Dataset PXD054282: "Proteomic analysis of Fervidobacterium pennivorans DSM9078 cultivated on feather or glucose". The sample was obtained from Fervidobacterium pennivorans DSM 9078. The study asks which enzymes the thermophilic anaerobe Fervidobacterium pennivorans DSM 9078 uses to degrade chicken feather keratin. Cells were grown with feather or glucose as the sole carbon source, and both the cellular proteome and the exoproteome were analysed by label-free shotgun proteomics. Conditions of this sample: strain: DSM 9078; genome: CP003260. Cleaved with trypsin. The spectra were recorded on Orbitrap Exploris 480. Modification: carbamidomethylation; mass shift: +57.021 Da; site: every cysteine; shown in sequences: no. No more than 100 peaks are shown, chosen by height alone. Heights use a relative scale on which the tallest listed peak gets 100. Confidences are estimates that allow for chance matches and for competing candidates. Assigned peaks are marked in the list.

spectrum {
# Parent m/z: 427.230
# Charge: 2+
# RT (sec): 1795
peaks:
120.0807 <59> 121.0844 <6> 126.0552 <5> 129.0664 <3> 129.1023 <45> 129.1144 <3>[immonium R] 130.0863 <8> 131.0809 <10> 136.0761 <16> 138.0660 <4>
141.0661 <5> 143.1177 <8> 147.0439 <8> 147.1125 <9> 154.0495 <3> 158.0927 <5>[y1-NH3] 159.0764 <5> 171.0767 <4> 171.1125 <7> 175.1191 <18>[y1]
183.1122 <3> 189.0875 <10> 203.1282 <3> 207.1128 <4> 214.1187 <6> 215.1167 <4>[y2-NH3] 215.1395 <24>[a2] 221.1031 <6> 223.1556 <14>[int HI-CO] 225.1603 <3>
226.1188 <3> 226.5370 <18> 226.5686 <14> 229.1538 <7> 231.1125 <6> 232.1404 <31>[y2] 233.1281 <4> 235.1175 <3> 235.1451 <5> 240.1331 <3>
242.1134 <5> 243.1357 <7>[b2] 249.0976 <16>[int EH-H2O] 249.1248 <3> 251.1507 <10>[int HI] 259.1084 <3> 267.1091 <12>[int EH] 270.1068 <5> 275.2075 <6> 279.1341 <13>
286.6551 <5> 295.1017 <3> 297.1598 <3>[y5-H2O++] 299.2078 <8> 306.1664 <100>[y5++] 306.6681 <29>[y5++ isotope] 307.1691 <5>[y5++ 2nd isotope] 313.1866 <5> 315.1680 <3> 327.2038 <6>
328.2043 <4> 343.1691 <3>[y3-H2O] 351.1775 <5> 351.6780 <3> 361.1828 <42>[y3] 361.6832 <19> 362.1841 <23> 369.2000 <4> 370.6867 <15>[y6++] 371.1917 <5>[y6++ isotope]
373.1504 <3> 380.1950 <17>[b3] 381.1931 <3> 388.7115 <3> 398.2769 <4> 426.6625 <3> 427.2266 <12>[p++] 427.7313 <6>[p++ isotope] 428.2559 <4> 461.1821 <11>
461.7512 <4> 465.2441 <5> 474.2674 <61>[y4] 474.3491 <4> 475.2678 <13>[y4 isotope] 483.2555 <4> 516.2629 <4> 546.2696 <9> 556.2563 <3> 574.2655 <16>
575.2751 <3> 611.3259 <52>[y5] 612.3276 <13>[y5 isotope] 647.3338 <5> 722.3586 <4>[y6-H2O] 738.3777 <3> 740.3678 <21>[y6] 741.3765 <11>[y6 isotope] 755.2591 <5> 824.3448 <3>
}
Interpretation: IEHIEGR
Confidence: 0.99
Alternatives: nothing close
Modifications: none; Chemical formula: C36H60N12O12; Calculated mass: 852.4454 Da; Bonds covered: 6 of 6; From protein: NADH:ubiquinone oxidoreductase, NADH-binding (51 kD) subunit (Ferpe_0861, H9UBT2); Species: Fervidobacterium pennivorans